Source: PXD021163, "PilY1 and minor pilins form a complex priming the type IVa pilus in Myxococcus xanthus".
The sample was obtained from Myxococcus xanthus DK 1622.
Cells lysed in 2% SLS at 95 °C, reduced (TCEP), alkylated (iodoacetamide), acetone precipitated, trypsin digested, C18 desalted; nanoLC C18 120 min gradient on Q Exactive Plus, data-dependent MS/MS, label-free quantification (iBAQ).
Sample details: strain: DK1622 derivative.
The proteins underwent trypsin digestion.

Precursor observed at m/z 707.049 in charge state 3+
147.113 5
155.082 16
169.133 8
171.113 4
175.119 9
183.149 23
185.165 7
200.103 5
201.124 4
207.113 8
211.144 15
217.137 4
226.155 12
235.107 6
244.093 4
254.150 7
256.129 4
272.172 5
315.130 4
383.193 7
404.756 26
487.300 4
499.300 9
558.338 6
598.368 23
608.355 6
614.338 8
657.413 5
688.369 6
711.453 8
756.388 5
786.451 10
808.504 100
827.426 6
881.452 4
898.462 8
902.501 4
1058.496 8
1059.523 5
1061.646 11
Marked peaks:
175.119  y1+
272.172  y2+
499.300  y4+
598.368  y5+
711.453  y6+
808.504  y7+
404.756  y7++
1061.646  y10+
756.388  b7+
827.426  b8+
898.462  b9+
1058.496  b10+
254.150  b3-H2O+
155.082  internal PG
171.113  internal GI
183.149  internal PI-CO
200.103  internal QA
211.144  internal PI
244.093  internal DQ
Proposed peptide: TGIDQLQAAC(cam)PGVPIVQVPR, probability 0.99
Modifications: carbamidomethylation on C10
Chemical formula: C92H155N27O28S
Calculated monoisotopic mass: 2118.1256 Da
Backbone bonds with an ion: 10 of 19
Protein match: arsenite-transporting ATPase (agmR, Q1D068)
Protein positions: 327-346
Taxon: Myxococcus xanthus
Stretches of unproven order: T1-Q7, P11-V13, Q17-V18